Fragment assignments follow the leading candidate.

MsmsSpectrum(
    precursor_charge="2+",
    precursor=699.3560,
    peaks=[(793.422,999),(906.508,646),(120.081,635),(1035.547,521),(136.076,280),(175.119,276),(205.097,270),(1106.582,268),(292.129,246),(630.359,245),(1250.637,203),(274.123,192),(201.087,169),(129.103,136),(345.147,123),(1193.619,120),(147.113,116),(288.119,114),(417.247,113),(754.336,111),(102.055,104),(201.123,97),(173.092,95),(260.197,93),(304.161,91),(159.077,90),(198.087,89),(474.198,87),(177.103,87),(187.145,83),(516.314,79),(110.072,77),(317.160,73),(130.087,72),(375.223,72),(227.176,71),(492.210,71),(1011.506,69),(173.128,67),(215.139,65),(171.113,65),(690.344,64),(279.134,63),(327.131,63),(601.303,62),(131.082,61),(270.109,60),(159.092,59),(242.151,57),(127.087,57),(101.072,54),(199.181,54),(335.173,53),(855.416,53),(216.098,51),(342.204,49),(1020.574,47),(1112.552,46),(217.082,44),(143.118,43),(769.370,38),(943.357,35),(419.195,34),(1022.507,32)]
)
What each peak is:
793.422  y6
906.508  y7
120.081  imm(F)
1035.547  y8
136.076  imm(Y)
175.119  y1
205.097  b2
1106.582  y9
292.129  b3
630.359  y5
1250.637  y11
201.087  int(AE)
1193.619  y10
288.119  int(SAE)
417.247  y3
102.055  imm(E)
173.092  int(AE-CO)
304.161  y2
159.077  int(SA)
198.087  int(GSA-H2O)
474.198  b5-H2O
177.103  a2
516.314  y4
492.210  b5
131.082  int(SA-CO)
270.109  int(SAE-H2O)
216.098  int(GSA)
342.204  int(VIE)
Possible sequences:
1. FGSAEIYNVIER [0.99]
Modified residues: none
Molecular formula: C63H96N16O20
Monoisotopic mass: 1396.6987 Da
From protein: Acetoacetyl-CoA synthetase (SMACR_04065, A0A8S8ZZH3)
Location: 641-652
Taxon: Sordaria macrospora
Observed mass: 1396.697 Da

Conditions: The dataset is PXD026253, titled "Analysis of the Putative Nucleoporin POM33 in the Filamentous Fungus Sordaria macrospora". The sample comes from Sordaria macrospora. The proteins had been digested by trypsin. These spectra were measured on Q Exactive HF. These are deconvoluted peaks, so an ion of higher charge, the precursor included, can appear at its 1+ m/z.